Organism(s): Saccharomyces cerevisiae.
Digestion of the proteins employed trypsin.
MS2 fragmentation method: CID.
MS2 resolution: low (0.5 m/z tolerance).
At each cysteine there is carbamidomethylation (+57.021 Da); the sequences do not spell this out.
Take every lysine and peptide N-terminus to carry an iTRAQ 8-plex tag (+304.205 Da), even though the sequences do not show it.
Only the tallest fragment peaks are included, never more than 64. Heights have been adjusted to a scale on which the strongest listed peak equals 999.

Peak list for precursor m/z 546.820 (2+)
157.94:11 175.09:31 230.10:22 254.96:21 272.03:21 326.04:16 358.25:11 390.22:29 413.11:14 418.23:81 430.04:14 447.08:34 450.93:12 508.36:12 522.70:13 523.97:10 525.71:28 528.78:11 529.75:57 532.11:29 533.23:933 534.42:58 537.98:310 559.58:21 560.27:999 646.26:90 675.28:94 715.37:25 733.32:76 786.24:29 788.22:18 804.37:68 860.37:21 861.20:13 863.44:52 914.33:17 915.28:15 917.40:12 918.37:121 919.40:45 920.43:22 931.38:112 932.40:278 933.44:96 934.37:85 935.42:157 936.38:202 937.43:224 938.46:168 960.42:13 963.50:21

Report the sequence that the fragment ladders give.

The precursor sits at m/z 546.820 with charge 2+, so the neutral mass is 1091.625 Da.

y-ion series, C-terminus onward, starting at 19.018 (water plus a proton):
y1 175.09: +156.07 = R
y? 447.08: +271.99 = an unassigned stretch
y? 560.27: +113.19 = L/I
y? 675.28: +115.01 = D
Subtract the last y ion from the whole peptide (MH+): 417.35 = L/I with the terminal +304.21

The b ions, taken from the N-terminus, build up from a proton (1.007):
b1 418.23: +417.22 = L/I with the terminal +304.21
b2 533.23: +115.00 = D
b3 646.26: +113.03 = L/I
b4 733.32: +87.06 = S
b5 804.37: +71.05 = A
b6 918.37: +114.00 = N
Remainder from the last b ion to MH+ minus water: 156.25 = R

The matching sequence is LDISANR, which has a calculated mass of 1091.624 Da. The masses do not tell L from I, so that choice is not read from the ladders.

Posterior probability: 99%
Fragment annotation:
| m/z | ion |
|---|---|
| 175.09 | y1 |
| 272.03 | y2-NH3 |
| 390.22 | a1 |
| 418.23 | b1 |
| 447.08 | y4 |
| 533.23 | b2 |
| 534.42 | b2 isotope |
| 537.98 | precursor-H2O 2+ |
| 560.27 | y5 |
| 646.26 | b3 |
| 675.28 | y6 |
| 715.37 | b4-H2O |
| 733.32 | b4 |
| 786.24 | b5-H2O |
| 804.37 | b5 |
| 918.37 | b6 |
| 919.40 | b6 isotope |